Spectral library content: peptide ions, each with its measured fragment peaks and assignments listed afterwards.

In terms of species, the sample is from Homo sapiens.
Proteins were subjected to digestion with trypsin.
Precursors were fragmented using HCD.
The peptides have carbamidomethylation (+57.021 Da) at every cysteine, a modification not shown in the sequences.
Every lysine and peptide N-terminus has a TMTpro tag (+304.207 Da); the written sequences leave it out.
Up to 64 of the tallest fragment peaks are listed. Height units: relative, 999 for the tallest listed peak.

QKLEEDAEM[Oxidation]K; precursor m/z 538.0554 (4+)
110.07: 906
136.08: 125
167.08: 73
175.12: 115
195.08: 89
213.09: 54
230.17: 221
232.18: 80
233.18: 135
267.68: 148 y2-CH4SO 2+
299.68: 53 y2 2+
305.22: 292 tag ion
323.20: 74
323.23: 376
388.29: 186
433.29: 336 b2 2+
451.32: 646 y1
454.61: 92
468.28: 64
475.84: 56
485.64: 137
489.83: 249 b3 2+
490.64: 243
490.97: 999
499.97: 81
500.30: 479
520.35: 70
528.66: 74
534.36: 177 y2-CH4SO
554.35: 216 b4 2+
564.40: 75
574.84: 67
598.35: 135 y2
618.88: 93 b5 2+
645.39: 49
654.88: 122
655.38: 293
657.89: 126
658.39: 175
661.42: 52
663.40: 82 y3-CH4SO
669.38: 129
669.88: 135
671.89: 61
672.39: 70
676.39: 548 b6 2+
680.91: 65
681.42: 150
707.36: 53
711.36: 58
711.91: 176 b7 2+
726.42: 85
728.42: 61
728.93: 63
735.44: 71
735.95: 235
749.95: 147
776.43: 64 b8 2+
839.42: 167
1150.62: 60
1176.62: 50
1178.62: 50
1196.65: 53
1310.76: 75
Confidence in the match: 99%

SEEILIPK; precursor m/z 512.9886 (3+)
110.07: 89
120.08: 999
140.04: 35
153.82: 39
167.14: 40
170.60: 36
171.08: 57
171.91: 39
184.22: 36
188.27: 33
227.75: 103
230.17: 47
233.18: 42
251.65: 86
274.69: 152 y2 2+
300.13: 60
305.22: 43 tag ion
392.25: 71 b1
417.68: 41
445.35: 38
447.25: 61
451.32: 311 y1
467.39: 35
474.31: 38
475.32: 88
502.30: 57
520.31: 618
521.29: 89 b2
546.32: 73
548.37: 470 y2
552.37: 65
574.39: 98
589.37: 88
591.38: 114
618.37: 42
619.37: 825
650.33: 400 b3
680.43: 42
761.44: 57
763.42: 336 b4
766.44: 71
835.47: 85
876.50: 135 b5
936.51: 53
982.75: 44
Confidence in the match: 99%